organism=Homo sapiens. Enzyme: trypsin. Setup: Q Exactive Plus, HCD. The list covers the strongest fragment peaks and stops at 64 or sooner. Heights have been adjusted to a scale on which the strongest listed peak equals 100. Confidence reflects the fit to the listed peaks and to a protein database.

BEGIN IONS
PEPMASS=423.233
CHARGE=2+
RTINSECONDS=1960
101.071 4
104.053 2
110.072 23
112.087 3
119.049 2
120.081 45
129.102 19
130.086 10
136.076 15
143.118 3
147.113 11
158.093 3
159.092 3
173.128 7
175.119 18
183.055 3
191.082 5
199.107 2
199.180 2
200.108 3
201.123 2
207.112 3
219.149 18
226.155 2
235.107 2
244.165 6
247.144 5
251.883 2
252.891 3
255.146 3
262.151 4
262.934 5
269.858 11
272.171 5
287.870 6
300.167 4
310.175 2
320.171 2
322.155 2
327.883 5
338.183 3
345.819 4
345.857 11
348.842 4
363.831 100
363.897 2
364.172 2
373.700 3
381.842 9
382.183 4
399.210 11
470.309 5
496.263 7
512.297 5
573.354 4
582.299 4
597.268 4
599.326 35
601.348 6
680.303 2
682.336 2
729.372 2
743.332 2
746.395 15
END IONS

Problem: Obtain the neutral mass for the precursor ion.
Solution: Multiplying (m/z − 1.00728) by 2 gives a neutral mass of 844.451 Da.

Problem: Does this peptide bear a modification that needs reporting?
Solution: Nope.

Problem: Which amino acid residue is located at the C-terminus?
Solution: Arginine, symbol R.

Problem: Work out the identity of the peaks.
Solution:
175.119	y1+
262.151	y2+
399.210	y3+
512.297	y4+
599.326	y5+
300.167	y5++
746.395	y6+
373.700	y6++
247.144	b2+
158.093	y1-NH3+
382.183	y3-NH3+
582.299	y5-NH3+
729.372	y6-NH3+
219.149	a2+
320.171	internal SIH-H2O
338.183	internal SIH
110.072	immonium H
112.087	immonium R-NH3
120.081	immonium F

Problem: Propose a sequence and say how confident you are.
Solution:
1) VFSIHSR, probability 90%

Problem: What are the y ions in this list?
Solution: y1, y2, y3, y4, y5 and y6.

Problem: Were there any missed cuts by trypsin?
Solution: None present.

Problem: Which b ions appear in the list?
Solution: b2.

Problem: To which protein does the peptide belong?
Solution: Zinc finger protein 616 (ZNF616, Q08AN1), residues 473 to 479.